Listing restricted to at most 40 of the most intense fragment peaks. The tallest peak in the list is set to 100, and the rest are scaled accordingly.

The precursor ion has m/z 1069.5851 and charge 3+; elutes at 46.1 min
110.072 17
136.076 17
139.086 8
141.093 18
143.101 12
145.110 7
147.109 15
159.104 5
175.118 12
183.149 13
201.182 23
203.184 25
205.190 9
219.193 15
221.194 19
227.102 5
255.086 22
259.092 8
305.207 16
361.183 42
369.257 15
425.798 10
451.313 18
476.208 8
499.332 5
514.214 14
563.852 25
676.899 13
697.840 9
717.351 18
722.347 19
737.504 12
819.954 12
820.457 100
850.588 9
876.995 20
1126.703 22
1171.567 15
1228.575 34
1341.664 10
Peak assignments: 175.118 is y1 | 227.102 is EP internal | 361.183 is y3 | 369.257 is b1++ | 425.798 is b2++ | 476.208 is y4 | 499.332 is b3++ | 514.214 is PETAD internal | 563.852 is b4++ | 676.899 is b6++ | 717.351 is y6 | 737.504 is b1 | 820.457 is b9++ | 850.588 is b2 | 876.995 is b10++ | 1126.703 is b4 | 1171.567 is y10 | 1228.575 is y11 | 1341.664 is y12
Peptide: [iTRAQ8plex]-K[iTRAQ8plex]IFEPETADLLLGPLEDQIN[Deamidated]GER
Match confidence: 0.99
PTMs: an iTRAQ 8-plex tag on the N-terminus, an iTRAQ 8-plex tag on K1 and deamidation on N20
Molecular formula: C129[13C]14H232N34[15N]2O46
Calculated mass: 3205.7332 Da
Error: +0.1 ppm
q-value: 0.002
Source protein: McnG protein (mcnG, B0JJX5)
Measured neutral mass: 3205.733 Da

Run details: Sample from Microcystis aeruginosa. Experimental condition: strain: FACHB-905; material: cells; medium: BG-11 with varied phosphorus; time: 7 days; mixed conditions: phosphorus 5.4 mg/L (2 replicates), 0.054 mg/L (3 replicates), 0 mg/L (3 replicates); fraction: SCX fraction 9. Digestion enzyme: trypsin. Instrument: Q Exactive HF (fragmentation by HCD).